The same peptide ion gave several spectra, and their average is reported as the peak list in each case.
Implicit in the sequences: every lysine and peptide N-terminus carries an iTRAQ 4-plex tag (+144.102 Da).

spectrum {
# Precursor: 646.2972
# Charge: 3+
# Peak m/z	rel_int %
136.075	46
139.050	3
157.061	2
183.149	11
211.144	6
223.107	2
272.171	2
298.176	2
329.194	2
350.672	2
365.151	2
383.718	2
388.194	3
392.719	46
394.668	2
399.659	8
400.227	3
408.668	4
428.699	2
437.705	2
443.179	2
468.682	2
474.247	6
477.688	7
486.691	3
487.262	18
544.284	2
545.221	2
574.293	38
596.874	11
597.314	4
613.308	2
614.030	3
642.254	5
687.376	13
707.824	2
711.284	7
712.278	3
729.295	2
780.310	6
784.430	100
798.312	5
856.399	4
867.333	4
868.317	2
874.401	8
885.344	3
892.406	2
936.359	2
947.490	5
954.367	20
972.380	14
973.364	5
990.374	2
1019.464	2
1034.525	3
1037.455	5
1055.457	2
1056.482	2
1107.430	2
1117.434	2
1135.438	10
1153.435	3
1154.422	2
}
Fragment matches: y2 = 272.171, y3 = 329.194, y4 = 400.227, y5 = 487.262, y6 = 574.293, y7 = 687.376, y8 = 784.430, y8^2 = 392.719, y9 = 947.490, y9^2 = 474.247, y10 = 1034.525, b5 = 642.254, b6 = 729.295, y8-18^2 = 383.718, b3-98 = 388.194, b5-98 = 544.284, b6-18 = 711.284, b7-18 = 798.312, b8-18 = 885.344, b9-98 = 892.406, b9-18 = 972.380, b10-18 = 1135.438, internal PI-28 = 183.149, internal PI = 211.144, internal PIS = 298.176, Imm-Y = 136.075, b6-18 isotope = 712.278
Potential peptides:
- SSS[+79.9663]VGSSSSYPISSAGPR - 45%
- SS[+79.9663]SVGSSSSYPISSAGPR - 35%
- S[+79.9663]SSVGSSSSYPISSAGPR - 15%
Positional isomers that this scan does not fully resolve.
Organism: Mus musculus

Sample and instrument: Material from Mus musculus was analysed. The peptide ions were fragmented by HCD.